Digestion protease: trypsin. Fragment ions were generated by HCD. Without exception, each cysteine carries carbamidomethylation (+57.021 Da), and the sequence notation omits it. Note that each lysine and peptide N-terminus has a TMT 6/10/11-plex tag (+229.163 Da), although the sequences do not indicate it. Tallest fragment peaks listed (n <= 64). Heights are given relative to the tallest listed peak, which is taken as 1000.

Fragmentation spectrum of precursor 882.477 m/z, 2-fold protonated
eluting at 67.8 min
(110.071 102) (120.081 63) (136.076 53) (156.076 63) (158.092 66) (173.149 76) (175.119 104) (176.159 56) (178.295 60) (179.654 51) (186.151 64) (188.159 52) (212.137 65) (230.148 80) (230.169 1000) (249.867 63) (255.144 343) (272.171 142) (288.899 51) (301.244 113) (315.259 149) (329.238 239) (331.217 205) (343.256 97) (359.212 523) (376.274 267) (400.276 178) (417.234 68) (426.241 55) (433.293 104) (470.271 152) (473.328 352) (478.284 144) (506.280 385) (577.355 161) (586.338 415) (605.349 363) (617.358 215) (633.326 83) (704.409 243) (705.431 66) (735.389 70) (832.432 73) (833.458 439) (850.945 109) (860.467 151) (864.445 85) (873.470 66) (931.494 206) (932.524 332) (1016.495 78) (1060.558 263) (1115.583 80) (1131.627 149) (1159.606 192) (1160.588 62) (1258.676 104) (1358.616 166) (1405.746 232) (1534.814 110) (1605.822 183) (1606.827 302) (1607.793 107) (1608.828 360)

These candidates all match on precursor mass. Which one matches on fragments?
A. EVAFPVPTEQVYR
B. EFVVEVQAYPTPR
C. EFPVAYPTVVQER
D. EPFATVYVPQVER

EFVVEVQAYPTPR, candidate B.

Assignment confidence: almost certain
Fragment matches: 120.08 imm F, 136.08 imm Y, 158.09 y(1)-NH3, 175.12 y(1), 230.17 whole tag, 255.14 y(2)-NH3, 272.17 y(2), 331.22 a(1), 359.21 b(1), 470.27 y(4), 478.28 a(2), 506.28 b(2), 577.36 a(3), 605.35 b(3), 633.33 y(5), 704.41 b(4), 832.43 y(7), 833.46 b(5), 873.47 precursor-H2O^2+, 931.49 y(8), 932.52 b(6), 1131.63 b(8), 1159.61 y(10), 1258.68 y(11), 1405.75 y(12)